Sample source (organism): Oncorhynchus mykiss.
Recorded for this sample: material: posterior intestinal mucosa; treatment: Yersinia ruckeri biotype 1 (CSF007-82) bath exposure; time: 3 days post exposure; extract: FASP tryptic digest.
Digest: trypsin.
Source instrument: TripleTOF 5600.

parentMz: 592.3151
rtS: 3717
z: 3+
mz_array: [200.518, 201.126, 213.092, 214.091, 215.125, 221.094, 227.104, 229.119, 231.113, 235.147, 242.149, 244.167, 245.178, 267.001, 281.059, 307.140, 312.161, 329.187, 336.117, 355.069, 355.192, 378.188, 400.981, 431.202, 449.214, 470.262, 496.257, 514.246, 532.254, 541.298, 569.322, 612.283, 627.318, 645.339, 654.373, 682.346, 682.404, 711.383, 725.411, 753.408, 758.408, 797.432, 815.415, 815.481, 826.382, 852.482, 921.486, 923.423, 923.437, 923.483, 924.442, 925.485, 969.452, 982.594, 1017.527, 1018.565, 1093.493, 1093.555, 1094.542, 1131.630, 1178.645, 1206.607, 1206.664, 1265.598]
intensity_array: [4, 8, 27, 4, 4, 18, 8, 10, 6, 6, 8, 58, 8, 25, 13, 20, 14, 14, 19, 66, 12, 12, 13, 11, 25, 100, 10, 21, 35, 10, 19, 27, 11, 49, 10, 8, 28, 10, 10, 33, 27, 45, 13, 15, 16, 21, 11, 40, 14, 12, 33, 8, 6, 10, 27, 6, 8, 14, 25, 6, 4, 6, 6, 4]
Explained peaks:
470.26	y4
244.17	y2
645.34	b6
797.43	y7
532.25	b5
682.40	y6
1017.53	y9
514.25	b5-H2O
336.12	internal GYD
569.32	y5
1093.56	b10
815.42	y15-NH3(2+)
355.19	y3-H2O
627.32	b6-H2O
431.20	b4
1206.61	b11
Match: KGMNTLIGYDLVPEPK, 0.99
Modified residues: none | Error: -5.6 ppm | Intensity explained: 40%